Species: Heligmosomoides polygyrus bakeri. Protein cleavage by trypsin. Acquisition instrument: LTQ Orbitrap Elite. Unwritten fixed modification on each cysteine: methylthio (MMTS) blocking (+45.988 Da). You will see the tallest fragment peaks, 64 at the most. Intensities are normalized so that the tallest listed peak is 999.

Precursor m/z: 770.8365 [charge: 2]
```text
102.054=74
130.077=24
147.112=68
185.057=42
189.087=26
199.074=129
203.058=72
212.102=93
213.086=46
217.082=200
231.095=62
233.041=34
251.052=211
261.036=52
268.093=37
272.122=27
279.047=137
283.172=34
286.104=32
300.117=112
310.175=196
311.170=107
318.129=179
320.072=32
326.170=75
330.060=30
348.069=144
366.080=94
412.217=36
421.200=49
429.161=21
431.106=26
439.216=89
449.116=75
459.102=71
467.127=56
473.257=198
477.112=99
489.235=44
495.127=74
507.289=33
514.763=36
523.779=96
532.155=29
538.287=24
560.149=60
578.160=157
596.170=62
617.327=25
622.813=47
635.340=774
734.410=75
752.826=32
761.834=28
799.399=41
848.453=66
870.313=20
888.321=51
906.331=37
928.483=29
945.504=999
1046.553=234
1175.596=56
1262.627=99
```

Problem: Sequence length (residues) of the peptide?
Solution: Residues: 13.

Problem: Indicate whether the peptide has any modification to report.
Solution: Modifications to report: none.

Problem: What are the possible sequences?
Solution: ECSETPNVPVEYK (confidence 99%)

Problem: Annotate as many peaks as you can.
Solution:
| m/z | ion |
|---|---|
| 147.11 | y1 |
| 310.18 | y2 |
| 439.22 | y3 |
| 538.29 | y4 |
| 635.34 | y5 |
| 734.41 | y6 |
| 848.45 | y7 |
| 945.50 | y8 |
| 473.26 | y8^2+ |
| 1046.55 | y9 |
| 523.78 | y9^2+ |
| 1175.60 | y10 |
| 1262.63 | y11 |
| 279.05 | b2 |
| 366.08 | b3 |
| 495.13 | b4 |
| 596.17 | b5 |
| 906.33 | b8 |
| 617.33 | y5-H2O |
| 928.48 | y8-NH3 |
| 622.81 | y11-H2O^2+ |
| 261.04 | b2-H2O |
| 348.07 | b3-H2O |
| 477.11 | b4-H2O |
| 578.16 | b5-H2O |
| 888.32 | b8-H2O |
| 102.05 | a1 |
| 251.05 | a2 |
| 467.13 | a4 |
| 761.83 | p-H2O^2+ |
| 189.09 | SE-CO internal |
| 212.10 | PN internal |
| 217.08 | SE internal |
| 300.12 | SET-H2O internal |
| 311.17 | PNV internal |
| 318.13 | SET internal |
| 326.17 | PVE internal |
| 412.22 | TPNV internal |
| 489.24 | PVEY internal |

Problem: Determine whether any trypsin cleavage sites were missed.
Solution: No, none.

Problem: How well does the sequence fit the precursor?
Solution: Referenced to the computed m/z of 770.8365, the error is -0.1 ppm.